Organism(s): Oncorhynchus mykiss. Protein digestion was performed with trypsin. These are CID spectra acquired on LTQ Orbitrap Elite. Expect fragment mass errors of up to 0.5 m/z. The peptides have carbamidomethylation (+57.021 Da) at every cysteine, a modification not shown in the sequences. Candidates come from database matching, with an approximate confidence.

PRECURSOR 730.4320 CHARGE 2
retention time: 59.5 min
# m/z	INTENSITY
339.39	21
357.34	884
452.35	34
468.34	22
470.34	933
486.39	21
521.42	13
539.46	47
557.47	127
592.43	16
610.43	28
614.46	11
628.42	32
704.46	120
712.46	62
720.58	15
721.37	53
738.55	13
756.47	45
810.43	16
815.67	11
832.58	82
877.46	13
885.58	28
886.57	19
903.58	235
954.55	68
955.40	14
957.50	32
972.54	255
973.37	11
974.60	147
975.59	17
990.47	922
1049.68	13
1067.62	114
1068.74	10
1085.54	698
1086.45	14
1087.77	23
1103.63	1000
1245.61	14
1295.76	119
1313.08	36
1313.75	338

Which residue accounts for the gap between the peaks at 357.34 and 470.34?
gap=113.00; residue=leucine or isoleucine (L/I); residue mass=113.08

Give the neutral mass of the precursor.
M = (m/z − 1.00728) × 2 = 1458.849 Da.

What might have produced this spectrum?
LTSALAAQFSIPIK
Assignment confidence: near certain
Could also be: none in contention

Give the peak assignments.
y3 = 357.34; y4 = 470.34; y6 = 704.46; y7 = 832.58; y9 = 974.60; y10 = 1087.77; b5 = 486.39; b7 = 628.42; b8 = 756.47; b10 = 990.47; b11 = 1103.63; b13 = 1313.75; y3-H2O = 339.39; y9-NH3 = 957.50; b5-H2O = 468.34; b7-H2O = 610.43; b10-H2O = 972.54; b13-H2O = 1295.76; y5 or b6 = 557.47; y8 or b9 = 903.58; precursor-H2O^2 = 721.37; b10-H2O iso1 = 973.37; y9 iso1 = 975.59

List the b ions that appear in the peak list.
b5, b7, b8, b10, b11 and b13.

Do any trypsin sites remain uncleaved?
Zero.